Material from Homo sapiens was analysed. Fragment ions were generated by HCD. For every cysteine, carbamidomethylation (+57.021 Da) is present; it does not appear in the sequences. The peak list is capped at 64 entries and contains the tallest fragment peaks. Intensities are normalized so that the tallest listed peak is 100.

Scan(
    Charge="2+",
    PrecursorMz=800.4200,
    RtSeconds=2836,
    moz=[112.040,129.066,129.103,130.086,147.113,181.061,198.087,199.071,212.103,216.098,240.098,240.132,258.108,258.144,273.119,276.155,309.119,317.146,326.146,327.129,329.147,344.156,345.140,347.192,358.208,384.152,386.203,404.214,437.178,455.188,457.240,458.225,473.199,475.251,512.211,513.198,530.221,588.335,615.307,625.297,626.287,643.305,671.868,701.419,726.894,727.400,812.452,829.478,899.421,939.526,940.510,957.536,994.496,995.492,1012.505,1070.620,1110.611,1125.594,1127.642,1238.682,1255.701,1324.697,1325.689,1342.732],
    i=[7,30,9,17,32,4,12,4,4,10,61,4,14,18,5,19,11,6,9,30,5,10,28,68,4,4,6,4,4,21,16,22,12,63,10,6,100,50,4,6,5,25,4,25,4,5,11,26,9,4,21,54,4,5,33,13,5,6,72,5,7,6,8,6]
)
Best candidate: [+42.0106]-SQSQGIQQLLQAEK
Confidence: almost certain
Modified residues: acetylation on the N-terminus; Calculated monoisotopic mass: 1598.8264 Da; Mass error: -0.6 ppm; Share of listed intensity explained: 92%; Bond coverage: 12 of 13; Observed mass: 1598.825 Da; Residues whose order the peaks leave open: S1-Q2
Ion assignments:
b5	530.221
y10	1127.642
y3	347.192
y4	475.251
b2-H2O	240.098
y8	957.536
y5	588.335
b9	1012.505
y1	147.113
b3-H2O	327.129
b3	345.140
y7	829.478
b6	643.305
y6	701.419
y4-NH3	458.225
y8-NH3	940.510
b4-H2O	455.188
y2	276.155
y2-H2O	258.144
y1-NH3	130.086
y4-H2O	457.240
b2	258.108
y9	1070.620
b4	473.199
internal QS-H2O	198.087
y7-NH3	812.452
b5-H2O	512.211
internal QS	216.098
internal QSQ	344.156
y1-H2O	129.103
internal QSQ-H2O	326.146
b8	899.421
b12 M+1	1325.689
y11	1255.701
b10	1125.594
y12	1342.732
b5-NH3	513.198
b12	1324.697
a3	317.146
internal SQGI	386.203
b6-H2O	625.297
internal SQG	273.119
y11-NH3	1238.682
internal QAE	329.147
y10-NH3	1110.611
b9-H2O M+1	995.492
y13-H2O^2+ M+1	727.400
y12^2+	671.868
b9-H2O	994.496
y8-H2O	939.526
a6	615.307
y13-H2O^2+	726.894